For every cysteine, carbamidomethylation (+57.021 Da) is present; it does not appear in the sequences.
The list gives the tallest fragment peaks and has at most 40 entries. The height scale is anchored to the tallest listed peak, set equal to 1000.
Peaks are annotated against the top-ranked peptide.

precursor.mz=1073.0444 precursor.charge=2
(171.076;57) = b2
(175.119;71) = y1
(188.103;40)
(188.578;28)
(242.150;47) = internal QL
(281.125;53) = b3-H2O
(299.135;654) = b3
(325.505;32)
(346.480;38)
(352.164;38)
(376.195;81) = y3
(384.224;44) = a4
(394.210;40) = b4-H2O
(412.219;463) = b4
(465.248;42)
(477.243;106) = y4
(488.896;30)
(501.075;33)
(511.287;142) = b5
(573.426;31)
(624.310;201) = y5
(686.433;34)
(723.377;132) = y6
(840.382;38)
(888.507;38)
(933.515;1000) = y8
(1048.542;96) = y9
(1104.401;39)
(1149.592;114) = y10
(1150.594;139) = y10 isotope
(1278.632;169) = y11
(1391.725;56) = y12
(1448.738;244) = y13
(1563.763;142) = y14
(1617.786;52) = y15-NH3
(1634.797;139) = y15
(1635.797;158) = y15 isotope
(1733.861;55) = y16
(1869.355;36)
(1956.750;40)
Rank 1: [+42.0106]-GAQLVADGLETDPIVFTSNR
P(correct): 85%
Chemical formula: C93H149N25O33 | Theoretical neutral mass: 2144.0750 Da | Precursor error: -0.3 ppm | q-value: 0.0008 | Protein: T9SS C-terminal target domain-containing protein (Fjoh_0983, A5FL97) | Location: 105-124 | Species: Flavobacterium johnsoniae | Observed mass: 2144.074 Da

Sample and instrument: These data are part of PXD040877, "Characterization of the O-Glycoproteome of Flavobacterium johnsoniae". Sample species: Flavobacterium johnsoniae UW101. The sample: strain: UW101; extract: SDS-PAGE gel bands, trypsin digest. Protein cleavage by trypsin. Instrument | Orbitrap Fusion Lumos.